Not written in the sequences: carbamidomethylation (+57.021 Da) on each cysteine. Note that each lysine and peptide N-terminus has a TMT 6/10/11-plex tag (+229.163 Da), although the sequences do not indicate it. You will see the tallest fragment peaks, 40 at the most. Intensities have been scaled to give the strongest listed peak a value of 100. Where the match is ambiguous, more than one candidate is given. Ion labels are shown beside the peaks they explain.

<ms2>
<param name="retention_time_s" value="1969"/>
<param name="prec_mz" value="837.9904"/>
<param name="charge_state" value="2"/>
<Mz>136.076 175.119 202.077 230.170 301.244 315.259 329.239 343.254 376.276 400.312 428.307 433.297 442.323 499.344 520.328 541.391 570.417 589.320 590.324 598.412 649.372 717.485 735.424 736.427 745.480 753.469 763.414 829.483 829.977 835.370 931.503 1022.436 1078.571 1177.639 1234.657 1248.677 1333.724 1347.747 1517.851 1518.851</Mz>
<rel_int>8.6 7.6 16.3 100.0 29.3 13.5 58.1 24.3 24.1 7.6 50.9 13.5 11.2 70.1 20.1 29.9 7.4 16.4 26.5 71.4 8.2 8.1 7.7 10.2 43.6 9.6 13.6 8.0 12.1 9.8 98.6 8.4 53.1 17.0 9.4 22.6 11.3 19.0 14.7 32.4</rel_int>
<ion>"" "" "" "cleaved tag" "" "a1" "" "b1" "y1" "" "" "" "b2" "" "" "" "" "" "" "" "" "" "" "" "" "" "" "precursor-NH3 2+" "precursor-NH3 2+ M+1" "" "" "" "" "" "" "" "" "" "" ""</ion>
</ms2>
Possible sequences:
1. IVTEAANELEK, 0.90
Calculated mass: 1673.9605 Da
Matched intensity: 19%
Bond coverage: 3 of 10
Observed mass: 1673.966 Da
Residues whose order the peaks leave open: T3-E10

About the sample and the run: This sample is of Chryseobacterium sp. P567 origin. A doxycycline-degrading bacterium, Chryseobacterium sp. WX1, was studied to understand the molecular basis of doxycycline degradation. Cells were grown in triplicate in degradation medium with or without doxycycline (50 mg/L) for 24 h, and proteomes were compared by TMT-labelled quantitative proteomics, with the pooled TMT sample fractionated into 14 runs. The digestion used trypsin. Instrument: Orbitrap Exploris 480, HCD.